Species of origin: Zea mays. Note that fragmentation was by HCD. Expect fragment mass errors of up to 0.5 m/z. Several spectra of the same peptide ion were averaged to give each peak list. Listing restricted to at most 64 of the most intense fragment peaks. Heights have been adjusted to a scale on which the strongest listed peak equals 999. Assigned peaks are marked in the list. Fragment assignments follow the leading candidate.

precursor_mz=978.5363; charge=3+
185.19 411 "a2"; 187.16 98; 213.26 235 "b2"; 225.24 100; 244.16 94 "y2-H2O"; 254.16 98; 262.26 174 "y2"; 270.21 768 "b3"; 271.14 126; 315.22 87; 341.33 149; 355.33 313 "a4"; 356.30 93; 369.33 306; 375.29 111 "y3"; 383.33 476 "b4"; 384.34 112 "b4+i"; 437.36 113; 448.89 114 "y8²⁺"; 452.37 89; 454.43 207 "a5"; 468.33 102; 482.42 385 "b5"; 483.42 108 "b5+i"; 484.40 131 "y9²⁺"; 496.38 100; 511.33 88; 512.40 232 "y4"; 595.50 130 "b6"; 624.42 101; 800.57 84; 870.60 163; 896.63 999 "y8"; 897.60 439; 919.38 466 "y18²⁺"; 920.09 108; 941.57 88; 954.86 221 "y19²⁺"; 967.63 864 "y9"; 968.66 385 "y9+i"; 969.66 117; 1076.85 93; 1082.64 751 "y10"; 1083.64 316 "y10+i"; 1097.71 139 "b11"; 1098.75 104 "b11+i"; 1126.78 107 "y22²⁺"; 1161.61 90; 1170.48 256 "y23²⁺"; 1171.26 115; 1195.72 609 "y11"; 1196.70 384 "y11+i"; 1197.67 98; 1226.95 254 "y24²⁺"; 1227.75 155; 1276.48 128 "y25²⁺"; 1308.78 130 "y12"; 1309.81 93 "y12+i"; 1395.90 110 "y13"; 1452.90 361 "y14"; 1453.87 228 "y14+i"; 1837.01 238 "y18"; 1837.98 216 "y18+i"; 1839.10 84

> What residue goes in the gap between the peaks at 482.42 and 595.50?
The interval measures 113.08 and matches leucine or isoleucine (L/I), residue mass 113.08.

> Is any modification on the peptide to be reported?
Modifications to report: none.

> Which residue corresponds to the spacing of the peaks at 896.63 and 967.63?
Gap 71.00: alanine (A), residue mass 71.04.

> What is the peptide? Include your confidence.
IVGLVISTNEAPSSLGSIIDAPSSLHISR (prob. 99%)

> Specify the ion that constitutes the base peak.
mz=896.63; ion=y8; description=the last 8 residues (PSSLHISR), charge 1+

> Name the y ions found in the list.
y2, y3, y4, y8, y9, y10, y11, y12, y13, y14, y18, y19, y22, y23, y24 and y25.

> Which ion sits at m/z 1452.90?
mz=1452.90; ion=y14; description=the last 14 residues (GSIIDAPSSLHISR), charge 1+

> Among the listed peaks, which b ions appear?
b2, b3, b4, b5, b6 and b11.